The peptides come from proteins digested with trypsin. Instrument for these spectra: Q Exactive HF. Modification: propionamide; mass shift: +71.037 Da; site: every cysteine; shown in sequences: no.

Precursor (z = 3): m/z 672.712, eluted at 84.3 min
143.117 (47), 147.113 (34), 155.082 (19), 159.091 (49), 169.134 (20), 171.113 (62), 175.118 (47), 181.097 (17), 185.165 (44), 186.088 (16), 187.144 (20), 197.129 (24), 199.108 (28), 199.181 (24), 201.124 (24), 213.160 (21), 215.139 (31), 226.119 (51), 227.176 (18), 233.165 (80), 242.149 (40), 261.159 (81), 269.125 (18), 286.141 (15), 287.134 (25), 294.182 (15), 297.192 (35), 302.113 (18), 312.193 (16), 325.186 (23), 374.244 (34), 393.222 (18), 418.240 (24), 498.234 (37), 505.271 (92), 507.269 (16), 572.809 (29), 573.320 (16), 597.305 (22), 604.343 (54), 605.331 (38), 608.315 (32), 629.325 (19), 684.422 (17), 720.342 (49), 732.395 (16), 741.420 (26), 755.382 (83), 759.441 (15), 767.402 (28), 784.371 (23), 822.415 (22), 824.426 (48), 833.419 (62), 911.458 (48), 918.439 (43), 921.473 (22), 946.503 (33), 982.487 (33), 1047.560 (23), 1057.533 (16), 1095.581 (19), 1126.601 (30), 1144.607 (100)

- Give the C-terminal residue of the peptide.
  K (lysine).

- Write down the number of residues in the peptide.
  It has 18 residues.

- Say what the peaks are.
  147.113 y1 +K | 720.342 y6 | 833.419 y7 +L | 946.503 y8 +L | 1047.560 y9 +T | 1144.607 y10 +P | 572.809 y10++ | 261.159 b2 +FL | 374.244 b3 +L | 759.441 b7 | 1126.601 y10-H2O | 233.165 a2 | 269.125 int. GQT-H2O | 287.134 int. GQT | 294.182 int. TLP-H2O | 312.193 int. TLP

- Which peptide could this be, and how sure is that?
  FLLVGQTLPTLLDEDLTK - secure, 99%
Probable second peptide in the scan: GPAVPVWDVLASGYVSAATR [z=3] - 155.082 b2 | 175.118 y1 | 226.119 b3 | 325.186 b4 | 418.240 y4 | 505.271 y5 | 604.343 y6 | 767.402 y7 | 822.415 b8 | 824.426 y8 | 911.458 y9 | 1095.581 y11